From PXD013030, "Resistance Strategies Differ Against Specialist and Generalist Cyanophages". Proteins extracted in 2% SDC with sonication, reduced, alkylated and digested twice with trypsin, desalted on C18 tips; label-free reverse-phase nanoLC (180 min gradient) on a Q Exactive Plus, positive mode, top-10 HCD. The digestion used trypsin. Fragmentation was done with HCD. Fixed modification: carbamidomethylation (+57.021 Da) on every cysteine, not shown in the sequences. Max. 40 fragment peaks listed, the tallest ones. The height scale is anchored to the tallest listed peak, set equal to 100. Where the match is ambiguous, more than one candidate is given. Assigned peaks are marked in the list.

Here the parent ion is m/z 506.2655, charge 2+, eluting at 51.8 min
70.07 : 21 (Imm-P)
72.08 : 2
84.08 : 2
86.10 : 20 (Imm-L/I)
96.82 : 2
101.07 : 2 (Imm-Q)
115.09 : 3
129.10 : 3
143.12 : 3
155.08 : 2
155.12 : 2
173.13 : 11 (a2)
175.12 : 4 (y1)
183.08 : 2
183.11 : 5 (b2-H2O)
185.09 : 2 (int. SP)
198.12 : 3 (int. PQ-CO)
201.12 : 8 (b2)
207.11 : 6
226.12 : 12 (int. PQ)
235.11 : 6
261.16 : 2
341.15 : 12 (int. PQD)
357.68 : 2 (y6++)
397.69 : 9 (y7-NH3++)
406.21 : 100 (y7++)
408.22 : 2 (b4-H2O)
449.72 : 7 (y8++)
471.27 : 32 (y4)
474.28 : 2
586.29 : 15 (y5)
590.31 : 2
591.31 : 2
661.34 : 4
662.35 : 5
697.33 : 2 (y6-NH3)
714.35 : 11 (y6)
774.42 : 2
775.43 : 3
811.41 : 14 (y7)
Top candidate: LSPQDPQAR (confident)
Calculated monoisotopic mass: 1010.5145 Da; Matched intensity: 84%; Cleavages seen: 6 of 8; Observed mass: 1010.516 Da